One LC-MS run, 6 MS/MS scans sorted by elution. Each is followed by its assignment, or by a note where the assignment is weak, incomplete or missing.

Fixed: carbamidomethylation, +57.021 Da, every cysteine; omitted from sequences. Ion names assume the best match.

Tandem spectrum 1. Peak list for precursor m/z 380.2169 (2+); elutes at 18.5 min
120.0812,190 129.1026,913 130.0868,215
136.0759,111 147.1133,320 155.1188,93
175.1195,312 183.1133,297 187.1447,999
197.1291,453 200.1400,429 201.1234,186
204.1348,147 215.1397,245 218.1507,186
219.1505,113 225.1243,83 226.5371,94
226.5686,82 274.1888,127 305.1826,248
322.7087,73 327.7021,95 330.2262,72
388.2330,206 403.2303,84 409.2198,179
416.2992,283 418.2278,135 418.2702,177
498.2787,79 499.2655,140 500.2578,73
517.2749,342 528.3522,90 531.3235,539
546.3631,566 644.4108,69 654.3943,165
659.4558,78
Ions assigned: 129.10 -> y1-H2O, 531.32 -> y5, 147.11 -> y1, 130.09 -> y1-NH3, 201.12 -> a2, 204.13 -> y2, 418.23 -> y4, 322.71 -> y6²⁺
Sequence: DLIVDGK, 55%; EVIAEAK, 35%
Different peptides fit this precursor.

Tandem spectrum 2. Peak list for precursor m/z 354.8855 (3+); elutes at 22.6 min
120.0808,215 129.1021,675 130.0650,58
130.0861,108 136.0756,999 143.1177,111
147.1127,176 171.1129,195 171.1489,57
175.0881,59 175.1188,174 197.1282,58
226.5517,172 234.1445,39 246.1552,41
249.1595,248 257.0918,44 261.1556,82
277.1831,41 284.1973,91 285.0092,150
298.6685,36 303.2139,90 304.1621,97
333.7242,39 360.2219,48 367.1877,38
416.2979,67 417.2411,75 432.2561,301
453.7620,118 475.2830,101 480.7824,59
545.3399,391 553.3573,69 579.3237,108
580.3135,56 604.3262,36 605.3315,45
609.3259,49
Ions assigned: none made
Sequence: no reliable match

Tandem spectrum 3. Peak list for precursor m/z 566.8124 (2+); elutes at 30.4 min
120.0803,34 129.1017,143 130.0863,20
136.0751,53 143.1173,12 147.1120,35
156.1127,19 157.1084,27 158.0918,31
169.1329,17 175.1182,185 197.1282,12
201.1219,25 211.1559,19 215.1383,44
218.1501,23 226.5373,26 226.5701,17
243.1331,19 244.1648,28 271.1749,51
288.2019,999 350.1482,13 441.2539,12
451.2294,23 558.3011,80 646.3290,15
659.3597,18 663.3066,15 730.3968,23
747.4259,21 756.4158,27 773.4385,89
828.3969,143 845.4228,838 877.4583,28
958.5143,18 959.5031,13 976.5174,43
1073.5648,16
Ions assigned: none made
Sequence: no peptide assigned

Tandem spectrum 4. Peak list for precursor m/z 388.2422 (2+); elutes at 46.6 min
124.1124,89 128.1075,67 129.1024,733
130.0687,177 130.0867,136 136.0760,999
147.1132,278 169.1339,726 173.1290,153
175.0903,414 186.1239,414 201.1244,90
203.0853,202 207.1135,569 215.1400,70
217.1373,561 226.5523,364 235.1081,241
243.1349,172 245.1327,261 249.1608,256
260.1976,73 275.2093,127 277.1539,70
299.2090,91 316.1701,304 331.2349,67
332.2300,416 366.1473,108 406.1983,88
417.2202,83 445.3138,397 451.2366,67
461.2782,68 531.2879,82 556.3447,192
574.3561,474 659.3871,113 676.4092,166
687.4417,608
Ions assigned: 129.10 -> y1-H2O, 687.44 -> y6, 574.36 -> y5, 445.31 -> y4, 147.11 -> y1, 556.34 -> y5-H2O, 173.13 -> a2, 130.09 -> y1-NH3, 275.21 -> y2, 299.21 -> int GIK, 201.12 -> b2
Sequence: SIEGIKK selected as M+1, 90%
Intensity explained: 31%

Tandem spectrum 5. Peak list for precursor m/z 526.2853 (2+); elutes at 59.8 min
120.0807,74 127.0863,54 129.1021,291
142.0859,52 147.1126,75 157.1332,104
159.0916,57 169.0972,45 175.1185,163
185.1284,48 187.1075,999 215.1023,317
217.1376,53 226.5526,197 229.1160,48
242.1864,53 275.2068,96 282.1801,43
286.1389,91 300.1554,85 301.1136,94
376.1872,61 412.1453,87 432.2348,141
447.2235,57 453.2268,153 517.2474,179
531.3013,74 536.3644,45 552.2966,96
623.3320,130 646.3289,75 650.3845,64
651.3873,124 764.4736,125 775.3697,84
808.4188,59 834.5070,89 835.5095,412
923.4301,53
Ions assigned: 129.10 -> y1-H2O, 300.16 -> b3, 147.11 -> y1, 229.12 -> b2
Sequence: LDASYILEK, 30%

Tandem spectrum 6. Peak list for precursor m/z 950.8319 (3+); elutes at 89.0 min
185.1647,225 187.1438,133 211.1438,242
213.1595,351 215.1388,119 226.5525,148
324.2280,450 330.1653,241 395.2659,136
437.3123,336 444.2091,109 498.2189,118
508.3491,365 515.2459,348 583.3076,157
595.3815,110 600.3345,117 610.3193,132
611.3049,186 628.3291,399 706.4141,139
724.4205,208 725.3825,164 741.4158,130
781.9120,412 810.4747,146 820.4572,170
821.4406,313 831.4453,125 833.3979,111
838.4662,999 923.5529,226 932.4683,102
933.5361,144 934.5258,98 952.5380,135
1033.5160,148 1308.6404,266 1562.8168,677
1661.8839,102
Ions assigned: none made
Sequence: no reliable match
Seems to contain ions of: TLDYVFQTVESNINEK (2+), giving 215.14 -> b2, 330.17 -> b3, 833.40 -> y7, 932.47 -> y8, 1033.52 -> y9, 1308.64 -> y11

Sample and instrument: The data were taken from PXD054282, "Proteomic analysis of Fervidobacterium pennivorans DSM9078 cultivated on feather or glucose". The sample under study is from Fervidobacterium pennivorans DSM 9078. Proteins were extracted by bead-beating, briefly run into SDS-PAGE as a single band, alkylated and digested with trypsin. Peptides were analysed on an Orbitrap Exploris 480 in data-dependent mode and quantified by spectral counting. Experimental condition: strain: DSM 9078; genome: CP003260. The proteins had been digested by trypsin. For these measurements the instrument was Orbitrap Exploris 480.